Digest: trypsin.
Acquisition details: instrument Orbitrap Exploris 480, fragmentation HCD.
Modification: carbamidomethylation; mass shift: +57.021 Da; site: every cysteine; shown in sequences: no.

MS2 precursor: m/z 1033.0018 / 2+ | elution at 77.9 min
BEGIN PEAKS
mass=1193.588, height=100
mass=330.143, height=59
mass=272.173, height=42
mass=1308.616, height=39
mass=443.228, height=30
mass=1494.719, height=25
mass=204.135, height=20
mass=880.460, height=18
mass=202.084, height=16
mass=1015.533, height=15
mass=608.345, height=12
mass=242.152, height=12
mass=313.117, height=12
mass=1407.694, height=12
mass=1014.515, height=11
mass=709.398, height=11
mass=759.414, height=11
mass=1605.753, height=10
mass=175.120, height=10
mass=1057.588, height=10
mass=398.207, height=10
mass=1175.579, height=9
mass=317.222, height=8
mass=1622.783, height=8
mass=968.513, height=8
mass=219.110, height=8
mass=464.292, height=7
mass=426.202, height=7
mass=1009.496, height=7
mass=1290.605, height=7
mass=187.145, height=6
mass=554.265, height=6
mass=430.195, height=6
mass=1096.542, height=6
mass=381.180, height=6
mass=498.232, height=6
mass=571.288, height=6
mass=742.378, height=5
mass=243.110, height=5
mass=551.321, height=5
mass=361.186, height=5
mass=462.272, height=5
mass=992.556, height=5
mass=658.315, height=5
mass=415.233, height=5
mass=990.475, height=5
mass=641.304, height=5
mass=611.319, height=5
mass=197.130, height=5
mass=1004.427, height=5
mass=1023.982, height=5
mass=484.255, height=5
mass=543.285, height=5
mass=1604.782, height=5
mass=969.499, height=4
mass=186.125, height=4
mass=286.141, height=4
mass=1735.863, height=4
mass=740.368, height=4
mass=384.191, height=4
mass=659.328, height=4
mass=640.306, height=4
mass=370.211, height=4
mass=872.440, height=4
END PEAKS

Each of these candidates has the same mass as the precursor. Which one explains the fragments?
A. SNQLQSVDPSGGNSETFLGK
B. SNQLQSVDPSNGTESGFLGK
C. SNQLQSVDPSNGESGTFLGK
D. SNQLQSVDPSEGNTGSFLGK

SNQLQSVDPSEGNTGSFLGK, choice D.

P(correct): 99%
Labelled peaks: y2+ 204.14 | y3+ 317.22 | y4+ 464.29 | y5+ 551.32 | y6+ 608.35 | y7+ 709.40 | y9+ 880.46 | y10+ 1009.50 | y11+ 1096.54 | y12+ 1193.59 | y13+ 1308.62 | y14+ 1407.69 | y15+ 1494.72 | y16+ 1622.78 | y17+ 1735.86 | b2+ 202.08 | b3+ 330.14 | b4+ 443.23 | b5+ 571.29 | b6+ 658.32 | y2-H2O+ 186.13 | y12-H2O+ 1175.58 | y13-H2O+ 1290.61 | y16-H2O+ 1604.78 | y16-NH3+ 1605.75 | b3-NH3+ 313.12 | b4-NH3+ 426.20 | b5-NH3+ 554.27 | b6-H2O+ 640.31 | b7-NH3+ 740.37 | a4+ 415.23 | int. QL 242.15 | int. NQ 243.11 | int. QLQ 370.21 | int. QSVD 430.20 | int. NQLQ 484.26